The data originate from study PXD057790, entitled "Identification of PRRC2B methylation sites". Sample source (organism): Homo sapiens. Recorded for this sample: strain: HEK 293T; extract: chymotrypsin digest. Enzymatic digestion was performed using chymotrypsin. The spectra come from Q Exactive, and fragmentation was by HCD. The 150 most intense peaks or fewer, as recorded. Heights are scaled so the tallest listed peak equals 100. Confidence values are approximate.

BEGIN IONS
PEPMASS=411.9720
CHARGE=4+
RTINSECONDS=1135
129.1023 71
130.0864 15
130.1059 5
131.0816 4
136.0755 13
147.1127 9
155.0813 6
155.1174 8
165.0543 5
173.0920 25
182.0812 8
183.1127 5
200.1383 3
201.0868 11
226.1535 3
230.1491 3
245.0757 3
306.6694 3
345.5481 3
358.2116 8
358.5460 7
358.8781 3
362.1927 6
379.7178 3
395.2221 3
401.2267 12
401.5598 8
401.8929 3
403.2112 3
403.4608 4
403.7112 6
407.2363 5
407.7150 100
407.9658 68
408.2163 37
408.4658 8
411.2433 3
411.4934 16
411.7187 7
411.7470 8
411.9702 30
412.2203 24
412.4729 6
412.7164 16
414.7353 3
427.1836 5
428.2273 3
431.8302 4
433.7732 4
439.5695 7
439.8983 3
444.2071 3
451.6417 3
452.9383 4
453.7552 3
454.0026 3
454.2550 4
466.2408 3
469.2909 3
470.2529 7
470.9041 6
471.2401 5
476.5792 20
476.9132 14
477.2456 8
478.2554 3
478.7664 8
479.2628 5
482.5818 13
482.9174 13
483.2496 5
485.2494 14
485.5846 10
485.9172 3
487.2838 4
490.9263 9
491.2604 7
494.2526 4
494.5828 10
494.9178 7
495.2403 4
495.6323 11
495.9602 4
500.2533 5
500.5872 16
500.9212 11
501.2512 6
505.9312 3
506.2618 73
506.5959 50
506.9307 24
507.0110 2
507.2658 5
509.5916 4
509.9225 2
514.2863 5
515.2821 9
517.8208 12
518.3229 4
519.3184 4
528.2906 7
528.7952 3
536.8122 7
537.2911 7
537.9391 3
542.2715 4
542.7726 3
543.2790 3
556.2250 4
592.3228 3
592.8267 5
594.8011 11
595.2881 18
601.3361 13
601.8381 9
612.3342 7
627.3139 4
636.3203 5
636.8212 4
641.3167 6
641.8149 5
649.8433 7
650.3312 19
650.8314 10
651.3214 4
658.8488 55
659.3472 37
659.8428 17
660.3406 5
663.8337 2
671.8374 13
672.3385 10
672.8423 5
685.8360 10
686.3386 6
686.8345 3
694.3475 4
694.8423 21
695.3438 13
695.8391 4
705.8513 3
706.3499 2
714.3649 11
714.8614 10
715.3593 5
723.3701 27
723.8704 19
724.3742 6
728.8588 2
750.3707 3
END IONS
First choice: KAEDEVQRERVSAK (99%)
Modifications: none
Elemental formula: C67H117N23O25
Calculated monoisotopic mass: 1643.8591 Da
Precursor mass error: -0.1 ppm
Explained intensity: 65%
Cleavages seen: 8 of 13
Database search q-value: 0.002
Protein match: Heat shock 70 kDa protein 1A (HSPA1A, P0DMV8)
Position in protein: 526-539
Measured neutral mass: 1643.859 Da
Peptide ends: one end was not made by the enzyme
Labelled peaks:
ion	m/z
y1 +K	147.1127
y8^2	487.2838
y9^2 +V	536.8122
y9^3	358.2116
y10^2 +E	601.3361
y10^3	401.2267
y11^2 +D	658.8488
y11^3	439.5695
y12^2 +E	723.3701
y12^3	482.5818
y13^3 +A	506.2618
b2 +KA	200.1383
b4 +ED	444.2071
b12^2	714.3649
b12^3	476.5792
b13^3 +A	500.2533
y1-H2O	129.1023
y1-NH3	130.0864
y7-NH3^2	414.7353
y8-NH3^2	478.7664
y10-NH3^2	592.8267
y11-H2O^2	649.8433
y11-NH3^2	650.3312
y13-NH3^2	750.3707
b2-NH3	183.1127
b4-NH3	427.1836
b5-NH3	556.2250
b12-NH3^2	705.8513
prec-NH3^4	407.7150
prec^4	411.9702
int AE-CO	173.0920
int AE	201.0868
int ED	245.0757
y1-H2O iso1	130.1059
y9^3 iso1	358.5460
y9^3 iso2	358.8781
y10^3 iso1	401.5598
y10^3 iso2	401.8929
prec-NH3^4 iso1	407.9658
prec-NH3^4 iso2	408.2163
prec-NH3^4 iso3	408.4658
prec^4 iso1	412.2203
prec^4 iso2	412.4729
b12^3 iso1	476.9132
b12^3 iso2	477.2456
y12^3 iso1	482.9174
y12^3 iso2	483.2496
y13^3 iso1	506.5959
y13^3 iso2	506.9307
y13^3 iso3	507.2658
y10^2 iso1	601.8381
y11-NH3^2 iso1	650.8314
y11^2 iso1	659.3472
y11^2 iso2	659.8428
y11^2 iso3	660.3406
b12-NH3^2 iso1	706.3499
b12^2 iso1	714.8614
b12^2 iso2	715.3593
y12^2 iso1	723.8704
y12^2 iso2	724.3742